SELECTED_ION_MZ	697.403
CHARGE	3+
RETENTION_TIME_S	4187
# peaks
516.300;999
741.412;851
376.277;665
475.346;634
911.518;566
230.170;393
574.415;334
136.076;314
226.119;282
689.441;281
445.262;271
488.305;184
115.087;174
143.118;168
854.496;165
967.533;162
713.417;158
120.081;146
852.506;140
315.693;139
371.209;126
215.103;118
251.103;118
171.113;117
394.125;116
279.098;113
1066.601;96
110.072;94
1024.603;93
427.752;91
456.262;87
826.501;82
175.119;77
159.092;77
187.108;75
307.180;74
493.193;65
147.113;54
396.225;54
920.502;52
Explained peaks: y(1) 376.277 | y(2) 475.346 | y(3) 574.415 | y(4) 689.441 | y(5) 852.506 | y(6) 967.533 | y(7) 1066.601 | b(2) 445.262 | b(3) 516.300 | b(5) 741.412 | b(6) 854.496 | b(7) 911.518 | b(8) 1024.603 | a(3) 488.305 | a(5) 713.417 | a(6) 826.501 | internal IG-CO 143.118 | internal IG 171.113 | internal VD-CO 187.108 | internal VD 215.103 | internal PQ 226.119 | internal DY-CO 251.103 | internal DY 279.098 | internal DYD 394.125 | internal PQIG 396.225 | internal VDYD 493.193 | Imm-Y 136.076 | tag ion 230.170
Sequence: (+229.16)-SQAPQIGIVDYDVVK(+229.16)
Confidence: firm
PTMs: a TMT 6/10/11-plex tag on the N-terminus and a TMT 6/10/11-plex tag on K15; Formula: C89[13C]8H158N20[15N]2O28; Calculated mass: 2089.1825 Da; Matched intensity: 86%; Cleavages seen: 12 of 14; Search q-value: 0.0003; Observed mass: 2089.187 Da; Peptide ends: one end was not made by the enzyme

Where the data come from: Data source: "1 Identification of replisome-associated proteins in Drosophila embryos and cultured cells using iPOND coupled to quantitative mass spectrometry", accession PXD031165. Sample source (organism): Drosophila melanogaster. The sample: extract: iPOND streptavidin pull-down of EdU-labelled nascent chromatin; multiplexed conditions: EdU pulse and thymidine chase replicates. Digested with trypsin. Peptides were fragmented with HCD.